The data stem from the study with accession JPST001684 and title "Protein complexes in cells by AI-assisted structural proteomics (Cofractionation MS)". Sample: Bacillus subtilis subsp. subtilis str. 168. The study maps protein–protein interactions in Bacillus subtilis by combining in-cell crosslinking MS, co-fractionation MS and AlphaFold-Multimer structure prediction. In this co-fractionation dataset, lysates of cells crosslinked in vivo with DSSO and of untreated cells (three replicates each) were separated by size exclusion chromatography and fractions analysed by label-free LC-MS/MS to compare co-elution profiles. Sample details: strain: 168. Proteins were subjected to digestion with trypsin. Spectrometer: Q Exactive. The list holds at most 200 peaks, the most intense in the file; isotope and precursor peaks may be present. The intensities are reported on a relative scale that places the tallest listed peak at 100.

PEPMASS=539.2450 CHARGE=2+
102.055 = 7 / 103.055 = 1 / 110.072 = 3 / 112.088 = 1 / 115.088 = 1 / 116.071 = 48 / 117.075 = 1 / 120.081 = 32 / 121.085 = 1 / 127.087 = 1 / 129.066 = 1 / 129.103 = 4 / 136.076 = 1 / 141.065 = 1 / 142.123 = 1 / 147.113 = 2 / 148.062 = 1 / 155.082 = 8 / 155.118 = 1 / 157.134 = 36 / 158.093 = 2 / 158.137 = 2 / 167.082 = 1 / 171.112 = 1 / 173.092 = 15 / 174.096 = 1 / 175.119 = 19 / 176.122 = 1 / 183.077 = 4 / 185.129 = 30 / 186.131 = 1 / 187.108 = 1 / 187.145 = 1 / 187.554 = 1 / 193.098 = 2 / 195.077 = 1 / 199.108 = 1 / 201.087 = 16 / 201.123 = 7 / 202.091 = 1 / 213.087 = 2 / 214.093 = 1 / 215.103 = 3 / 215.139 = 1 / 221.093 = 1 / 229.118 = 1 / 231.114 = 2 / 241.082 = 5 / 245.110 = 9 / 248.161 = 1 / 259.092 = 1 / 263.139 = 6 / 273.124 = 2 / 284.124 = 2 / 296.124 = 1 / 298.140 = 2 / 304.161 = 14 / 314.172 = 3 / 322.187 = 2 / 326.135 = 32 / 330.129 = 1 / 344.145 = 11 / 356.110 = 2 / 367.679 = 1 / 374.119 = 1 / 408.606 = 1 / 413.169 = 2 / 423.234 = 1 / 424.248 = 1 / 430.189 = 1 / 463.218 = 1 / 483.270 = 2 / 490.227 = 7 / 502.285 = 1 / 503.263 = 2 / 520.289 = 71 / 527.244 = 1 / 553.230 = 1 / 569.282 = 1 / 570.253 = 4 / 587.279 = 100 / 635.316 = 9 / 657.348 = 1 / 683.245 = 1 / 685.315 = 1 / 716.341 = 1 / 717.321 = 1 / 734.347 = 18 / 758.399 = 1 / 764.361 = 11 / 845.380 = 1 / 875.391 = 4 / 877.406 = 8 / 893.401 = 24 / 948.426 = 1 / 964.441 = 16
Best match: EAE[Methyl]FPGEER
Match probability: 90%
Modifications: methylation on E3 | Molecular formula: C46H68N12O18 | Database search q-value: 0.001 | Protein's organism: Bacillus subtilis | Neutral mass: 1076.475 Da | Order taken from the database: E1-A2, G6-E7
Peak annotations:
mz,ion
102.055,a1
112.088,immonium R-NH3
120.081,immonium F
121.085,immonium F 13C
127.087,internal PG-CO
155.082,internal PG
158.093,y1-NH3
173.092,a2
174.096,a2 13C
175.119,y1
176.122,y1 13C
183.077,b2-H2O
187.108,internal AE[Methyl]-CO
201.087,b2
202.091,b2 13C
215.103,internal AE[Methyl]
241.082,internal EE-H2O
259.092,internal EE
284.124,internal PGE
304.161,y2
326.135,b3-H2O
344.145,b3
367.679,y6 2+
413.169,internal PGEE
490.227,y4
570.253,b5-H2O
587.279,y5
716.341,y6-H2O
717.321,y6-NH3
734.347,y6
877.406,y7